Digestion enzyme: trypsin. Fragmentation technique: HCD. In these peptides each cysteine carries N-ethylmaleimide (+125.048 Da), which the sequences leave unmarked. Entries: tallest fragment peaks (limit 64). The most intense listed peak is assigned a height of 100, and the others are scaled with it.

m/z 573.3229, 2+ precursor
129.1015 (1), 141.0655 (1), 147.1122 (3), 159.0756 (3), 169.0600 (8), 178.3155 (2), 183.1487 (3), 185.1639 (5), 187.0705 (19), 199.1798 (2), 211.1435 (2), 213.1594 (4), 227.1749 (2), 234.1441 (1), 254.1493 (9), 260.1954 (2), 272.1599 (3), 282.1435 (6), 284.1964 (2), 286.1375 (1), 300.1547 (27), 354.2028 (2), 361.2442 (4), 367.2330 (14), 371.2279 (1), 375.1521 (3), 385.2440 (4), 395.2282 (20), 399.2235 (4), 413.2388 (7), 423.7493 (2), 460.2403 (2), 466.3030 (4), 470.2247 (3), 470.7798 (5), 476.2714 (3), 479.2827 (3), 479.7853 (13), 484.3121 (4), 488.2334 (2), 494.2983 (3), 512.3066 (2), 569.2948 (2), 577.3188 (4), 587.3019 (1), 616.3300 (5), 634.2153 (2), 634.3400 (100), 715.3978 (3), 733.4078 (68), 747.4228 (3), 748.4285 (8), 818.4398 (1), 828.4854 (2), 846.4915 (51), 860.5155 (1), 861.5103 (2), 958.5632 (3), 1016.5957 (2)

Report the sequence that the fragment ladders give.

Precursor record: m/z 573.3229 | charge 2+ | neutral mass 1144.631 Da.

y series from the C-terminal end, starting value H2O + H+ (19.018):
y1 147.1122: +128.0944 = K
y2 260.1954: +113.0832 = L/I
y3 361.2442: +101.0488 = T
y4 476.2714: +115.0272 = D
y5 577.3188: +101.0474 = T
y6 634.3400: +57.0212 = G
y7 733.4078: +99.0678 = V
y8 846.4915: +113.0837 = L/I
y10 1016.5957: +170.1042 = a mass that would fit A + V, or G + L/I
What remains between the final y ion and the whole peptide (MH+)? 129.04 = E

b ions in order from the N-terminus, measured from a proton (1.007):
b? 187.0705: +186.0632 = a mass that would fit W, or A + D, or E + G
b? 300.1547: +113.0842 = L/I
b? 413.2388: +113.0841 = L/I
b? 512.3066: +99.0678 = V

Between the cleavages of b 187.0705 and y 1016.5957, by the precursor mass: 57.02 = G

The peptide matched here is EGILVGTDTLK; its mass is calculated as 1144.634 Da. Telling L from I takes more than these masses.

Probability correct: 0.99
Assigned peaks: y1 147.1122; y2 260.1954; y3 361.2442; y4 476.2714; y5 577.3188; y6 634.3400; y7 733.4078; y8 846.4915; y8++ 423.7493; y10 1016.5957; b2 187.0705; b3 300.1547; b4 413.2388; b5 512.3066; y1-H2O 129.1015; y6-H2O 616.3300; y7-H2O 715.3978; y8-H2O 828.4854; b2-H2O 169.0600; b3-H2O 282.1435; b4-H2O 395.2282; b5-H2O 494.2983; a2 159.0756; a3 272.1599; a4 385.2440; a5 484.3121; internal-LV-CO 185.1639; internal-IL-CO 199.1798; internal-LV 213.1594; internal-IL 227.1749; internal-GIL 284.1964; internal-LVGT 371.2279; internal-GTDT 375.1521